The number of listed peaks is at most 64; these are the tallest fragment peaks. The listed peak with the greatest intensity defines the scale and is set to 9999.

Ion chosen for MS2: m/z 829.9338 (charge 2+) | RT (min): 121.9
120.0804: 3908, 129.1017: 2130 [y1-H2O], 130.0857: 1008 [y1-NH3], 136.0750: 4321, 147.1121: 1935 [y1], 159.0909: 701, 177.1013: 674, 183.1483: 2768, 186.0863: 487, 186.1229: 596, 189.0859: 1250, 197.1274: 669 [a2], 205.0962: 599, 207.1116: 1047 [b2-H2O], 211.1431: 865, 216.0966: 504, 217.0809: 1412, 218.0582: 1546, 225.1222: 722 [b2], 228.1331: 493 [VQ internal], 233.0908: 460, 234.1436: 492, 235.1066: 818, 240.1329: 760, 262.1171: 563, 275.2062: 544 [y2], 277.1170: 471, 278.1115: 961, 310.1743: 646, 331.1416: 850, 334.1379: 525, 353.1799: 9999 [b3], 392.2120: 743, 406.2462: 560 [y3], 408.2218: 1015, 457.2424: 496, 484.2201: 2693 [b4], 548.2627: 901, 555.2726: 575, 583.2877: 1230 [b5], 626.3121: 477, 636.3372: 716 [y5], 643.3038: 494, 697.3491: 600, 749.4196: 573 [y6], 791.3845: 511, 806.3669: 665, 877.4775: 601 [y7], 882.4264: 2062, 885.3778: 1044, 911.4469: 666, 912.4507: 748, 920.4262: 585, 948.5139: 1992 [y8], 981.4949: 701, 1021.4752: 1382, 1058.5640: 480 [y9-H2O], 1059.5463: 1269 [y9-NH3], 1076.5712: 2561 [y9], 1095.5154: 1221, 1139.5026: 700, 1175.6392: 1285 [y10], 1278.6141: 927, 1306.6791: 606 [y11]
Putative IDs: {"(pyro)-QLQMVQAQLTEMKK": 0.99}
Share of listed intensity explained: 44%; Bonds covered: 11 of 13; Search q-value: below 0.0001; Protein match: Myosin-9 (MYH9, A0A671YF00); Position in protein: 1370-1383; Organism: Sparus aurata; Precursor neutral mass: 1657.853 Da

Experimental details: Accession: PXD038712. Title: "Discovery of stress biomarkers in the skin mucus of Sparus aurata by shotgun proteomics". Sample source (organism): Sparus aurata. Experimental condition: material: skin mucus; treatment: hypoxia. Protease used: trypsin. The peptides were measured on Q Exactive.